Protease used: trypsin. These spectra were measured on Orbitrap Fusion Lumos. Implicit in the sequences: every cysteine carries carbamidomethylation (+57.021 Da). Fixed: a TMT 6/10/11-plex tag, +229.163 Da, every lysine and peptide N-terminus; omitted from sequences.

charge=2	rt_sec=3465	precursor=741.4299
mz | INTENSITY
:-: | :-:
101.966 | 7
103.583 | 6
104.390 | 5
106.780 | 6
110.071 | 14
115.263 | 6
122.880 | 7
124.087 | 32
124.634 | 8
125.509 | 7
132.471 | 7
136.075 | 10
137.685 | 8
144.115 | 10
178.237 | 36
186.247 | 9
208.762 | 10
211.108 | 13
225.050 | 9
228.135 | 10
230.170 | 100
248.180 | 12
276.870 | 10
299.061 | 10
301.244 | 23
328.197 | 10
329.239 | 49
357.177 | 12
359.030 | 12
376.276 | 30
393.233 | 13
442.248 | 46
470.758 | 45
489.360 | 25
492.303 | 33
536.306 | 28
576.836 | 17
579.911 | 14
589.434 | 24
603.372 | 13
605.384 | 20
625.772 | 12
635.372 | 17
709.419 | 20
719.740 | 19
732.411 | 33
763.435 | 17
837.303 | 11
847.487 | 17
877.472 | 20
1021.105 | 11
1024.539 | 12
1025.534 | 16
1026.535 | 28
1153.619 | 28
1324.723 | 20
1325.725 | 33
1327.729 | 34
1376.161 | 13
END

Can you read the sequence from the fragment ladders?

Precursor record: m/z 741.4299 | charge 2+ | neutral mass 1480.845 Da.

y series from the C-terminal end, starting value H2O + H+ (19.018):
y1 376.276: +357.258 = K(+229.16)
y2 536.306: +160.030 = C(+57.02)
y3 635.372: +99.066 = V
y4 763.435: +128.063 = Q
y5 877.472: +114.037 = N
y7 1153.619: +276.147 = a gap, perhaps L/I + Y
MH+ minus the last y ion: 328.23 = V with the terminal +229.16

Here is the b series, read from the N-terminus and starting from a proton (1.007):
b1 329.239: +328.232 = V with the terminal +229.16
b2 492.303: +163.064 = Y
b3 605.384: +113.081 = L/I
b5 847.487: +242.103 = a gap, perhaps N + Q
Step from the final b ion to the whole peptide (MH+ - H2O): 616.35 = residues left unassigned

With a calculated mass of 1480.848 Da, VYINQVCK is the matched peptide. Telling L from I takes more than these masses.

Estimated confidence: 0.99
Ions assigned:
immonium Y	136.075
whole tag	230.170
a1	301.244
b1	329.239
y1	376.276
b2	492.303
y2	536.306
b3	605.384
y3	635.372
y4	763.435
b5	847.487
y5	877.472
y7	1153.619